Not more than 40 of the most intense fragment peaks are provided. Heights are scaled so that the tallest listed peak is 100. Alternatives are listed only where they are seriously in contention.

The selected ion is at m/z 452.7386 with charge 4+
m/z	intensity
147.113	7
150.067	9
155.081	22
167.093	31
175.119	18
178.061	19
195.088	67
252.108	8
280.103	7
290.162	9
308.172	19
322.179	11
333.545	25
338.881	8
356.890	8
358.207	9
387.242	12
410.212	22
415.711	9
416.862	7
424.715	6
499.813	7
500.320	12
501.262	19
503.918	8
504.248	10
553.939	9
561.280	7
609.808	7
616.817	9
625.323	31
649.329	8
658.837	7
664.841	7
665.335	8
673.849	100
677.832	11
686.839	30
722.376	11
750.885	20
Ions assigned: y1+ 147.113 | internal-GHG 252.108 | b3-H2O+ 290.162 | b3+ 308.172 | y6++ 322.179 | y4+ 358.207 | y15++++ 410.212 | y11++ 625.323 | y12-H2O++ 664.841 | y12-NH3++ 665.335 | y12++ 673.849 | y13++ 722.376 | y14++ 750.885
Match: LGHGPPPRHSEERGPGK (good)
Calculated mass: 1806.9238 Da; Precursor error: +0.8 ppm; Explained intensity: 40%; Cleavages seen: 8 of 16; Protein: Histidine-rich glycoprotein (hrg, A0A915VF08); Residues: 413-429; Observed mass: 1806.925 Da; Order not shown by the fragments: L1-G2, P7-E11, E12-R13, G14-G16

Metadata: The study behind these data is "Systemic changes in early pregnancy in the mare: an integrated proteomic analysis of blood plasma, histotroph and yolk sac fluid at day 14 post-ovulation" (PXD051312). The sample was sourced from Equus caballus. Enzymatic digestion was performed using trypsin. Fragmentation: HCD.